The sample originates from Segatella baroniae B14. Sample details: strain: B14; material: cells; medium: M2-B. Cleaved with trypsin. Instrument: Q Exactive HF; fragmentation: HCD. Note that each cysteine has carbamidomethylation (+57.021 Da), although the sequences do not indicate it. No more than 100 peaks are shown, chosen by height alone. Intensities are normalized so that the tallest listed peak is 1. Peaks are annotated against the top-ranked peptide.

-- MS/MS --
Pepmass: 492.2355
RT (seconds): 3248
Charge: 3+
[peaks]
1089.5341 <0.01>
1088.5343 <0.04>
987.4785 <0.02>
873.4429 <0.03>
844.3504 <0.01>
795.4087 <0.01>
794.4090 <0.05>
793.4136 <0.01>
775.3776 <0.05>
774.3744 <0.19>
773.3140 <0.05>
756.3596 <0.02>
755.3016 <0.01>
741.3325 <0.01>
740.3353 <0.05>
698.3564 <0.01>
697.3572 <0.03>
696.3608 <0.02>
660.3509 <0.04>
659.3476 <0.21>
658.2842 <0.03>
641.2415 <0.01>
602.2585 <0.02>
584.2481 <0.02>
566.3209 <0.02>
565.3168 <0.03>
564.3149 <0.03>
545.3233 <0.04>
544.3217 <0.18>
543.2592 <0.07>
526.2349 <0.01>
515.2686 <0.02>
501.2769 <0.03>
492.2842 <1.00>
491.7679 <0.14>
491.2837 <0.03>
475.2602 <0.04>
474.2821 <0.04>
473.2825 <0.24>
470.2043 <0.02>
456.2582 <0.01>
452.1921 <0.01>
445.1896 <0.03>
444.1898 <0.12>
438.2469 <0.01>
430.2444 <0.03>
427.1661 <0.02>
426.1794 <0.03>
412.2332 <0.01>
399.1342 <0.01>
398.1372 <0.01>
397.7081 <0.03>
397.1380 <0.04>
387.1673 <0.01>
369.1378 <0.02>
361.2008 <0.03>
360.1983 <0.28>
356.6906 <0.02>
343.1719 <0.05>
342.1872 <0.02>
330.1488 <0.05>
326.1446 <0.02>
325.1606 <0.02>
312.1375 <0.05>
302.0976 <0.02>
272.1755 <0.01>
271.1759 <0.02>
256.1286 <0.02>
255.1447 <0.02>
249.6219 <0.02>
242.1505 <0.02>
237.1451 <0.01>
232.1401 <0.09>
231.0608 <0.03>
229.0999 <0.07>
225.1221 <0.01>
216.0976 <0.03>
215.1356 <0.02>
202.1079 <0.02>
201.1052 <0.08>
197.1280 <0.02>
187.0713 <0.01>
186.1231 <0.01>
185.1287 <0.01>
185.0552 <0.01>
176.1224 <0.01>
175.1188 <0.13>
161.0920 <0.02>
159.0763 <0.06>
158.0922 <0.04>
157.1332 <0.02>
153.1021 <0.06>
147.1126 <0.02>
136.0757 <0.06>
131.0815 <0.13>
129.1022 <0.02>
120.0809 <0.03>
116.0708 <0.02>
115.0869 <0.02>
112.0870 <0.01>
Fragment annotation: 112.0870 (imm R-NH3), 131.0815 (a2), 157.1332 (int(AL-CO)), 158.0922 (y1-NH3), 159.0763 (b2), 175.1188 (y1), 176.1224 (y1 isotope), 185.1287 (int(AL)), 187.0713 (int(DA)), 201.1052 (int(PM-CO)), 202.1079 (int(PM-CO) isotope), 216.0976 (int(TN)), 229.0999 (int(PM)), 231.0608 (int(DD)), 232.1401 (y2), 237.1451 (y4(2+)), 242.1505 (int(LQ)), 256.1286 (b3), 302.0976 (int(DDA)), 312.1375 (int(PMT-H2O)), 330.1488 (int(PMT)), 342.1872 (y3-H2O), 343.1719 (y3-NH3), 360.1983 (y3), 361.2008 (y3 isotope), 387.1673 (b4), 444.1898 (int(PMTN)), 445.1896 (int(PMTN) isotope), 456.2582 (y4-NH3), 470.2043 (b5-H2O), 473.2825 (y4), 474.2821 (y4 isotope), 543.2592 (int(PMTNV)), 544.3217 (y5), 545.3233 (y5 isotope), 584.2481 (b6-H2O), 602.2585 (b6), 658.2842 (int(PMTNVD)), 659.3476 (y6), 660.3509 (y6 isotope), 756.3596 (y7-H2O), 774.3744 (y7), 775.3776 (y7 isotope), 873.4429 (y8), 987.4785 (y9), 1088.5343 (y10), 1089.5341 (y10 isotope)
Putative peptide: SAPMTNVDDALQGR
Certainty: confident, 99%
Molecular formula: C59H99N19O23S | Monoisotopic mass: 1473.6882 Da | Precursor error: -2.4 ppm | Matched intensity: 54% | Bond coverage: 12 of 13 | Stretches of unproven order: S1-A2